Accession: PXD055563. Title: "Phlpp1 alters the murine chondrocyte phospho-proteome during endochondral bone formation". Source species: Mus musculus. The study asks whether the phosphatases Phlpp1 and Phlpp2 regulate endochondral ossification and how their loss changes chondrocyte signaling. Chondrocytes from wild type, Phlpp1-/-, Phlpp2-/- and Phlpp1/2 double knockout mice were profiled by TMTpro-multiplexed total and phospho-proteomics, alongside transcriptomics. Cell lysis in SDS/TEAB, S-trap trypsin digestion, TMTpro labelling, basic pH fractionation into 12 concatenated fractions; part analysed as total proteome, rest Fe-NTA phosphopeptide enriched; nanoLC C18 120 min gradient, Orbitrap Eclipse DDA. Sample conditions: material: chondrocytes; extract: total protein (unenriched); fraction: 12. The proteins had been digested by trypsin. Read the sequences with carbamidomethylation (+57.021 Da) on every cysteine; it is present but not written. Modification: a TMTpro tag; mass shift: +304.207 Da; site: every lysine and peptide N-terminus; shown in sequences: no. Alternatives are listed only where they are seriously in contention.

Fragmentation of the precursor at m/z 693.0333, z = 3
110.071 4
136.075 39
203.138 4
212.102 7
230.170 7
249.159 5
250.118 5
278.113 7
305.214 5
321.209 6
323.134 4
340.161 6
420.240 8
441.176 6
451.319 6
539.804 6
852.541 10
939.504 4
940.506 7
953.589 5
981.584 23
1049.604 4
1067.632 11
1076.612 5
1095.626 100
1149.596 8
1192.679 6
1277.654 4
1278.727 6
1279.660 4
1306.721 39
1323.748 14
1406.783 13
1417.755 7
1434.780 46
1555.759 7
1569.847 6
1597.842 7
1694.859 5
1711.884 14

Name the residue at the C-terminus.
That is alanine (A).

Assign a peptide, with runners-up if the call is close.
DKENPNQYNYIA (prob. 99%)

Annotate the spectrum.
- Imm-Y, 136.075
- y2+, 203.138
- internal-NP, 212.102
- internal-YN-CO, 250.118
- internal-YN, 278.113
- tag ion, 305.214
- internal-PNQ, 340.161
- b1+, 420.240
- internal-YNY, 441.176
- b4-NH3++, 539.804
- b2+, 852.541
- a3+, 953.589
- b3+, 981.584
- a4+, 1067.632
- b4+, 1095.626
- b5+, 1192.679
- a6+, 1278.727
- b6+, 1306.721
- a7+, 1406.783
- b7-NH3+, 1417.755
- b7+, 1434.780
- a8+, 1569.847
- b8+, 1597.842
- b9-NH3+, 1694.859
- b9+, 1711.884

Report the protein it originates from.
Cullin-4B (Cul4b, A2A432), residues 959 to 970.

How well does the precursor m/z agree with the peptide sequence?
The error is +0.4 ppm, given a calculated m/z of 693.0330.